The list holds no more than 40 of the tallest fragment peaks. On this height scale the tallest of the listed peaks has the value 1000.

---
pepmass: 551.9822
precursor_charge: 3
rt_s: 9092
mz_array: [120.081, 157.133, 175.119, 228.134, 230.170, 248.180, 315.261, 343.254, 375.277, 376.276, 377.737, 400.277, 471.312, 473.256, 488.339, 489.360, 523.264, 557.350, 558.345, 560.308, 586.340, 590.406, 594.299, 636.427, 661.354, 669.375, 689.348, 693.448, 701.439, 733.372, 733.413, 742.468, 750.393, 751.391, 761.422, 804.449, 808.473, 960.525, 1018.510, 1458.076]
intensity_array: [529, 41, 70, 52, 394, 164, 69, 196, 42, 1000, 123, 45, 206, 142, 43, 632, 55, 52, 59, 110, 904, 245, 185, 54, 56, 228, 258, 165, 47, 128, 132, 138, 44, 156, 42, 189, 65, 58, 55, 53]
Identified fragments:
| m/z | ion |
|---|---|
| 376.276 | y1 |
| 489.360 | y2 |
| 636.427 | y3 |
| 693.448 | y4 |
| 808.473 | y5 |
| 343.254 | b1 |
| 471.312 | b2 |
| 586.340 | b3 |
| 733.372 | b4 |
| 1018.510 | b7 |
| 669.375 | b4-CH4SO |
| 315.261 | a1 |
| 558.345 | a3 |
| 120.081 | F immonium |
| 230.170 | tag ion |
Matches:
1) [TMT6plex]-LQDM[Oxidation]LDGFIK[TMT6plex] 0.99
Calculated mass: 1652.9213 Da; Precursor mass error: +2.1 ppm; Bond coverage: 9 of 9; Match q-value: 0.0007; Neutral mass: 1652.925 Da

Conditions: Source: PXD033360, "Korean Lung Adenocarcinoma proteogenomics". Species of origin: Homo sapiens. The sample: material: lung tissue; clinical group: never-smoker lung adenocarcinoma without EGFR or ALK alteration; extract: tryptic peptides, high-pH reversed-phase fraction, global proteome; fraction: 12. Digestion enzyme: trypsin. The instrument was Q Exactive, and the fragmentation method was HCD.